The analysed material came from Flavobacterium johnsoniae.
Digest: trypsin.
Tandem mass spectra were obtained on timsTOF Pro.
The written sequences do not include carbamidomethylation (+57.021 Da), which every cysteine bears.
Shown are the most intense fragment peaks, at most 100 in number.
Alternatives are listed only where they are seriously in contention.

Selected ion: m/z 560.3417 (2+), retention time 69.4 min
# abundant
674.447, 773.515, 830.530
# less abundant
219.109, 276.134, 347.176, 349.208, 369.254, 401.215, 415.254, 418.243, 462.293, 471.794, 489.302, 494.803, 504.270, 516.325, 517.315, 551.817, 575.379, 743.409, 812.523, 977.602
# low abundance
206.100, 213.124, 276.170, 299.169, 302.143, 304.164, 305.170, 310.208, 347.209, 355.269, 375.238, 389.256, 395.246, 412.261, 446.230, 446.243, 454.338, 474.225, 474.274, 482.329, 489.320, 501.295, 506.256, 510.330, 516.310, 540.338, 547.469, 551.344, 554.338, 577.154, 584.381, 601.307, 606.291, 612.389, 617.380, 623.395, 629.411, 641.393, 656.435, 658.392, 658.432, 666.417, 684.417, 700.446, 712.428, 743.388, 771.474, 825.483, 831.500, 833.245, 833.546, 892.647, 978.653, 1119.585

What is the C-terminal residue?
Lysine, i.e. K.

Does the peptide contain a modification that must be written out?
No modification to report.

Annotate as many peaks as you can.
349.208: y3 +TTK
462.293: y4 +I
575.379: y5 +L
674.447: y6 +V
773.515: y7 +V
830.530: y8 +G
977.602: y9 +F
489.302: y9++
347.176: b4
446.243: b5 +V
658.392: b7 +VL
771.474: b8 +I
656.435: y6-H2O
812.523: y8-H2O
516.310: y10-NH3++
418.243: a5
551.344: precursor-H2O++
276.134: internal AFG
304.164: internal FGV

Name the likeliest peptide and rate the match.
AAFGVVLITTK
Certainty: almost certain, 99%

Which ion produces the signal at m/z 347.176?
m/z 347.176: b4, the first 4 residues (AAFG), charge 1+.